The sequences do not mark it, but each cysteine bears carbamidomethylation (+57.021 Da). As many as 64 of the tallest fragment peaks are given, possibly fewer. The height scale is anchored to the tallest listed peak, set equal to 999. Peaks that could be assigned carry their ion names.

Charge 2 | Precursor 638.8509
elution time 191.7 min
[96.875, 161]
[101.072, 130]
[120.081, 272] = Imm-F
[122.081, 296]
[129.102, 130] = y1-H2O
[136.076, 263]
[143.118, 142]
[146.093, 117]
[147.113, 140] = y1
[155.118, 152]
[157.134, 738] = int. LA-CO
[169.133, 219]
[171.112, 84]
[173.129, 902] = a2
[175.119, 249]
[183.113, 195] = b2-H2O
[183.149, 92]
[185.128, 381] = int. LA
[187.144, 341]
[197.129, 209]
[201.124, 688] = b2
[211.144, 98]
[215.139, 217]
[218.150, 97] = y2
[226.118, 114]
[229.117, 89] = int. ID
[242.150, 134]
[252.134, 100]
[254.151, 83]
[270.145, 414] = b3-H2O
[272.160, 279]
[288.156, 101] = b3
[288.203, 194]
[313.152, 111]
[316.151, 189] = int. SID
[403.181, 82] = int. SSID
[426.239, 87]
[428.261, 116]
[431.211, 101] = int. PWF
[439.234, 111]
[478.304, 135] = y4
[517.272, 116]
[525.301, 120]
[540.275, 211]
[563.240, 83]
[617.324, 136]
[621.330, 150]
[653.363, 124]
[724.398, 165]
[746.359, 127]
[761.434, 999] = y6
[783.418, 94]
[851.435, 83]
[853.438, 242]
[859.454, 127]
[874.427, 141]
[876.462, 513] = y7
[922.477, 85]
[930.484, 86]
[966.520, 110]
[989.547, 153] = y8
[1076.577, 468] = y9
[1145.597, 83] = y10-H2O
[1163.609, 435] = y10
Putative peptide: ISSIDPWFLAK
Estimated probability: 99%
Formula: C62H93N13O16; Theoretical neutral mass: 1275.6863 Da; Error: +0.7 ppm; Backbone bonds with an ion: 8 of 10; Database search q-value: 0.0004

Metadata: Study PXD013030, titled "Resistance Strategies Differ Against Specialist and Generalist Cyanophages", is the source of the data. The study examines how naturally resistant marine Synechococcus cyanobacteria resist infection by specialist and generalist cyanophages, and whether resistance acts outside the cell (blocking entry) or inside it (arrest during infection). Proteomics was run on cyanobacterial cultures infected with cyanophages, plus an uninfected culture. The sample: organism: Synechococcus; treatment: cyanophage infection. Protease: trypsin. Mass spectrometer: Q Exactive. Fragmentation method: HCD.